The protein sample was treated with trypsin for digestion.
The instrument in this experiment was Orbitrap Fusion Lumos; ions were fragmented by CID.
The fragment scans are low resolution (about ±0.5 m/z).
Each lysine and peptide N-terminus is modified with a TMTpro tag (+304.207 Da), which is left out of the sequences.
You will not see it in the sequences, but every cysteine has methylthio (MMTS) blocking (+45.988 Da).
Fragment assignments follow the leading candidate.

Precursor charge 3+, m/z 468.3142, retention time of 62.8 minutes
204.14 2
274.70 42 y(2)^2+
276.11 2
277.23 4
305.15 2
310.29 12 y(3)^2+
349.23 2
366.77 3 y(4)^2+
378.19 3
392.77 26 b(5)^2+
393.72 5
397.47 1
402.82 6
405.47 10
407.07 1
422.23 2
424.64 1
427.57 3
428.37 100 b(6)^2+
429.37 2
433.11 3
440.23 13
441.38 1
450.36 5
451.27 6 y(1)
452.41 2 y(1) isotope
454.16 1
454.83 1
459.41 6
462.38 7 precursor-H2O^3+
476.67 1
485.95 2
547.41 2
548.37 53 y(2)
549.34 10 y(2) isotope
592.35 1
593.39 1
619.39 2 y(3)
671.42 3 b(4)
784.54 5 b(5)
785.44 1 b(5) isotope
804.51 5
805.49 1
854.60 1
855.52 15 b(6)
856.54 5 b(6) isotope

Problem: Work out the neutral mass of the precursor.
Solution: Mass (neutral) 1401.921 Da, computed as (m/z − 1.00728) × 3.

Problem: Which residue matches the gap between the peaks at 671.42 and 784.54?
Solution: Gap 113.12: leucine or isoleucine (L/I), residue mass 113.08.

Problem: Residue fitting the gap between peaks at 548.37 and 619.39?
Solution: The difference is 71.02, which corresponds to alanine (A), residue mass 71.04.

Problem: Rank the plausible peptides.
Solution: VAPVIAPK
How sure: almost certain
Other candidates: none in contention

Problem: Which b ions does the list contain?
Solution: b4, b5 and b6.

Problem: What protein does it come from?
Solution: Msx2-interacting protein (SPEN, Q96T58), residues 2610 to 2617.

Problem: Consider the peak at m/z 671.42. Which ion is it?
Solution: m/z 671.42 is b(4): the first 4 residues (VAPV), charge 1+.

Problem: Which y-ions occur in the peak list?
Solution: y1, y2, y3 and y4.